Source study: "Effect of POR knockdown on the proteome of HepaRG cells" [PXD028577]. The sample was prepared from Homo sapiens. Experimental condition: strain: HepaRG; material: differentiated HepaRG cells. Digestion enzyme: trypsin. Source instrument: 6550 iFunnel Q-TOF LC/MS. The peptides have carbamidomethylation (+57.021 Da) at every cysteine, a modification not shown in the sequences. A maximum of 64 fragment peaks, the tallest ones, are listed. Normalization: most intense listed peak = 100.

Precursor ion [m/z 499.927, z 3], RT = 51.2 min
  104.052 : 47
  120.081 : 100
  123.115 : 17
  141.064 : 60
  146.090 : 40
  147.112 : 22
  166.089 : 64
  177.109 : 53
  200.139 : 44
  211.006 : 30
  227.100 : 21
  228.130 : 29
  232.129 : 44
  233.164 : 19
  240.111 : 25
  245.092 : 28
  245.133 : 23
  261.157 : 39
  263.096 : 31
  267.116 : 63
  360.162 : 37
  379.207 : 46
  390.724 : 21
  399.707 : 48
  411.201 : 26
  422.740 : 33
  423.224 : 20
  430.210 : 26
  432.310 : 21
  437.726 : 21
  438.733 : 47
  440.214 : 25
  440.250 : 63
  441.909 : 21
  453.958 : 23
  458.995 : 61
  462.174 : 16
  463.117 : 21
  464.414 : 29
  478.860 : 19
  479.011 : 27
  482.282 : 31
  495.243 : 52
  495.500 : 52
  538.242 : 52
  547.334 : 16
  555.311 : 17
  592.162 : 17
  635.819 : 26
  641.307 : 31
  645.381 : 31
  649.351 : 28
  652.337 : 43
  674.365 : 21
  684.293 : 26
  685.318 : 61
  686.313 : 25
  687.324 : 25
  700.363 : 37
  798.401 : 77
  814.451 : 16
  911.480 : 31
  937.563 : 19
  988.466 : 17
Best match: NLDPFLLFDEFK (99%)
Modified residues: none; Chemical formula: C73H104N14O20; Backbone bonds with an ion: 8 of 11; Protein: Pirin (PIR, O00625); Order not shown by the fragments: N1-L2, D3-P4, E10-F11
Assigned peaks: 120.08 = immonium F; 147.11 = y1; 200.14 = a2; 228.13 = b2; 399.71 = y6^2; 423.22 = y3; 440.21 = b4; 538.24 = y4; 635.82 = y10^2; 685.32 = y5; 700.36 = b6; 798.40 = y6; 911.48 = y7